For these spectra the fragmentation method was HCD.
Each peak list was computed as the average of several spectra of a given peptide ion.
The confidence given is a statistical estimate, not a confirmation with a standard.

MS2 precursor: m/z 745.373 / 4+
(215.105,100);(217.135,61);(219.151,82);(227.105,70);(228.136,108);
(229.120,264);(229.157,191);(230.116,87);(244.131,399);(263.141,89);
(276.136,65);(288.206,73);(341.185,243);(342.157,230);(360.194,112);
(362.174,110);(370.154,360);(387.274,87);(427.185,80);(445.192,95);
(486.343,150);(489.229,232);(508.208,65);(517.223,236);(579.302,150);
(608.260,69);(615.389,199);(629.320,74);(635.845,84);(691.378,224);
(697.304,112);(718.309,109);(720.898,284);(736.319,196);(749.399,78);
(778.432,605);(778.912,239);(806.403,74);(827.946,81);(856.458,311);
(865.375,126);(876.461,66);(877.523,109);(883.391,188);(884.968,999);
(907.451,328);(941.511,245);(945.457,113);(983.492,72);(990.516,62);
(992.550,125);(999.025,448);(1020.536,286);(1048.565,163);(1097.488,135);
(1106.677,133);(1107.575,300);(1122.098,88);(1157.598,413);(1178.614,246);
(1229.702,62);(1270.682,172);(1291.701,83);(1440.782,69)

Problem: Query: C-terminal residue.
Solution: Arginine, written R.

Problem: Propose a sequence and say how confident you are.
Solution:
1. N(+0.98)LTDYGAFVDLGGVDGLLHITDMAWKR (prob. 99%)

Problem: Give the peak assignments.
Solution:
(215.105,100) int. VD;(217.135,61) unassigned;(219.151,82) unassigned;(227.105,70) unassigned;(228.136,108) int. LGG;
(229.120,264) b2;(229.157,191) unassigned;(230.116,87) unassigned;(244.131,399) unassigned;(263.141,89) unassigned;
(276.136,65) int. GAF;(288.206,73) unassigned;(341.185,243) unassigned;(342.157,230) unassigned;(360.194,112) unassigned;
(362.174,110) int. FVD;(370.154,360) unassigned;(387.274,87) unassigned;(427.185,80) b4-H2O;(445.192,95) b4;
(486.343,150) unassigned;(489.229,232) unassigned;(508.208,65) unassigned;(517.223,236) unassigned;(579.302,150) y9²⁺;
(608.260,69) b5;(615.389,199) unassigned;(629.320,74) unassigned;(635.845,84) y10²⁺;(691.378,224) y5;
(697.304,112) unassigned;(718.309,109) b7-H2O;(720.898,284) y12²⁺;(736.319,196) b7;(749.399,78) unassigned;
(778.432,605) unassigned;(778.912,239) unassigned;(806.403,74) y6;(827.946,81) y14²⁺;(856.458,311) y15²⁺;
(865.375,126) b8-H2O;(876.461,66) y16-NH3²⁺;(877.523,109) unassigned;(883.391,188) b8;(884.968,999) y16²⁺;
(907.451,328) y7;(941.511,245) y17²⁺;(945.457,113) unassigned;(983.492,72) unassigned;(990.516,62) y18-NH3²⁺;
(992.550,125) unassigned;(999.025,448) y18²⁺;(1020.536,286) y8;(1048.565,163) y19²⁺;(1097.488,135) b10;
(1106.677,133) unassigned;(1107.575,300) unassigned;(1122.098,88) y20²⁺;(1157.598,413) y9;(1178.614,246) unassigned;
(1229.702,62) unassigned;(1270.682,172) y10;(1291.701,83) unassigned;(1440.782,69) y12

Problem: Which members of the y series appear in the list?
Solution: y5, y6, y7, y8, y9, y10, y12, y14, y15, y16, y17, y18, y19 and y20.

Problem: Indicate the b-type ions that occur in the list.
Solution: b2, b4, b5, b7, b8 and b10.